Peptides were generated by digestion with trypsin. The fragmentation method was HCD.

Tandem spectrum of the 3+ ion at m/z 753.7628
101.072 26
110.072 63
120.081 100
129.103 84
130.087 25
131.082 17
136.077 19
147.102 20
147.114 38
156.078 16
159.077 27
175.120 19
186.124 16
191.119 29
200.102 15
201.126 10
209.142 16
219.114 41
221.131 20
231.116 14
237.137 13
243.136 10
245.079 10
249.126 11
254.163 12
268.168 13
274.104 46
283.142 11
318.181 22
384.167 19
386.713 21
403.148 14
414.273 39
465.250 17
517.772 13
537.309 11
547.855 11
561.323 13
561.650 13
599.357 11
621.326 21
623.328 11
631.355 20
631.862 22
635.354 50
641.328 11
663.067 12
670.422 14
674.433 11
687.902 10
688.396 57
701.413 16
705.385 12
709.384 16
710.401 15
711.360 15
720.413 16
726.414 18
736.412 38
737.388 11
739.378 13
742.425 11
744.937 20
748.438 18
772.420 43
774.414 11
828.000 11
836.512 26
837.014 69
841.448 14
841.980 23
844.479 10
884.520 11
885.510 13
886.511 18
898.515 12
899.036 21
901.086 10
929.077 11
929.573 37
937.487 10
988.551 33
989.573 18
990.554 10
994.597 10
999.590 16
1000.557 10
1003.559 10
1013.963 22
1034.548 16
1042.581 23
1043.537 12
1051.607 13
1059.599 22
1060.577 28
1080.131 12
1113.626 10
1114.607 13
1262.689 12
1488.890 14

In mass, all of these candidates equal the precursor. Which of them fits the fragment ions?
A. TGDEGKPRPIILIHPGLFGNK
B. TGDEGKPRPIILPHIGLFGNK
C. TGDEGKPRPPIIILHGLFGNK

TGDEGKPRPPIIILHGLFGNK, candidate C. Match counts for b and y ions: 10 for A, 13 for B and 15 for C.

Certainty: 99%
Peak identities: 147.114 = y1+ | 131.082 = y2++ | 318.181 = y3+ | 465.250 = y4+ | 635.354 = y6+ | 772.420 = y7+ | 386.713 = y7++ | 885.510 = y8+ | 836.512 = y15++ | 929.077 = y17++ | 159.077 = b2+ | 274.104 = b3+ | 403.148 = b4+ | 631.355 = b12++ | 687.902 = b13++ | 129.103 = y1-H2O+ | 130.087 = y1-NH3+ | 701.413 = y13-NH3++ | 828.000 = y15-NH3++ | 1042.581 = y19-NH3++ | 110.072 = Imm-H | 120.081 = Imm-F | 631.862 = b12++ 13C